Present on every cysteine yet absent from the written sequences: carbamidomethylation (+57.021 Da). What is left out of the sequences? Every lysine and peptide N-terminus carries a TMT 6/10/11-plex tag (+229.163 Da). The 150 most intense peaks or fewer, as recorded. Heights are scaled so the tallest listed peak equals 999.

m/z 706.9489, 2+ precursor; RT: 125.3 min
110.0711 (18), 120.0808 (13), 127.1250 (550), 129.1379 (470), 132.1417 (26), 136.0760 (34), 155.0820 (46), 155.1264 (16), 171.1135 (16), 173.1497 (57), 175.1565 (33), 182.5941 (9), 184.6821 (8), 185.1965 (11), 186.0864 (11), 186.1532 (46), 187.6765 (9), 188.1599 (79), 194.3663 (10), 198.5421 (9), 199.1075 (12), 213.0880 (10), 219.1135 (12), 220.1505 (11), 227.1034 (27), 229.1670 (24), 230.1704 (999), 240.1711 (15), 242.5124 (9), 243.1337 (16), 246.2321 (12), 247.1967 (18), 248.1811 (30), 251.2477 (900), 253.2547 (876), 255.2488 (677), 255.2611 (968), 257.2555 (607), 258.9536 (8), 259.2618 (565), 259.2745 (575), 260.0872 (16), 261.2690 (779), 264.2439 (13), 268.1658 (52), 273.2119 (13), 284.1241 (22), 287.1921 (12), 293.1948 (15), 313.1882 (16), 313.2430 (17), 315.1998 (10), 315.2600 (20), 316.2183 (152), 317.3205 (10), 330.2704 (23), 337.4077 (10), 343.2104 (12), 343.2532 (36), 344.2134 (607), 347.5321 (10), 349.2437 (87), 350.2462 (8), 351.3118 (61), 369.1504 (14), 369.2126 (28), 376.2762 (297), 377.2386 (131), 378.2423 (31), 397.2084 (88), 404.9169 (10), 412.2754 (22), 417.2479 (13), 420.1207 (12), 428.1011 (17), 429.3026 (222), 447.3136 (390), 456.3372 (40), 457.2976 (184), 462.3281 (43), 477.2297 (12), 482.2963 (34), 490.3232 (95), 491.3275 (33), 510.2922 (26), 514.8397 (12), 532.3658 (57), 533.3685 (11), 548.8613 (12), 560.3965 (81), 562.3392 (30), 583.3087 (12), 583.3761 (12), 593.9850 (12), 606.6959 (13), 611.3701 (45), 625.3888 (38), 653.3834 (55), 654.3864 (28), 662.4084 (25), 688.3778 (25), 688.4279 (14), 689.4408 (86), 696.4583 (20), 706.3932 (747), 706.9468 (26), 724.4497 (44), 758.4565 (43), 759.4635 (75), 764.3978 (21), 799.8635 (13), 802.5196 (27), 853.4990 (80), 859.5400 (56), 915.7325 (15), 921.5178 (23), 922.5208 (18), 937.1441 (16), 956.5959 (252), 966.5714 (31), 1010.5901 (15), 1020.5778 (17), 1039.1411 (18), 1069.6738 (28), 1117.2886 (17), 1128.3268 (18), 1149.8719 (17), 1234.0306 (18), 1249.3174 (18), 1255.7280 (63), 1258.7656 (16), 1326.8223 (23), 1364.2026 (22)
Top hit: NLPGLEIAK [99%]
PTMs: only the fixed ones; Formula: C59[13C]8H115N13[15N]2O17; Explained intensity: 35%; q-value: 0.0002; From protein: C-type lectin domain-containing protein (MGAL_10B036601, A0A8B6CIV9); Organism: Mytilus galloprovincialis
Annotated peaks: 127.1250 reporter | 129.1379 reporter | 230.1704 tag ion | 268.1658 internal LPG | 316.2183 a1 | 344.2134 b1 | 376.2762 y1 | 397.2084 internal PGLE | 429.3026 a2 | 447.3136 y2 | 457.2976 b2 | 510.2922 internal PGLEI | 560.3965 y3 | 583.3761 a4 | 611.3701 b4 | 689.4408 y4 | 696.4583 a5 | 706.9468 p^2 | 724.4497 b5 | 802.5196 y5 | 853.4990 b6 | 859.5400 y6 | 956.5959 y7 | 966.5714 b7 | 1020.5778 b8-NH3 | 1069.6738 y8
Likely co-fragmented peptide: FLYPEGVK (2+, m/z 705.92): 490.3232 b2 | 532.3658 y3 | 653.3834 b3 | 758.4565 y5 | 921.5178 y6

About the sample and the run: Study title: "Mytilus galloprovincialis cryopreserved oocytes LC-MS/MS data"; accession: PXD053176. The sample was prepared from Mytilus galloprovincialis. Conditions of this sample: material: oocytes; multiplexed conditions: seawater control, DMSO 1.5 M, ethylene glycol 1.5 M, each cryoprotectant with flash freezing or monitored slow freezing; fraction: 6. Enzymatic digestion was performed using trypsin. Data acquired on LTQ Orbitrap Elite.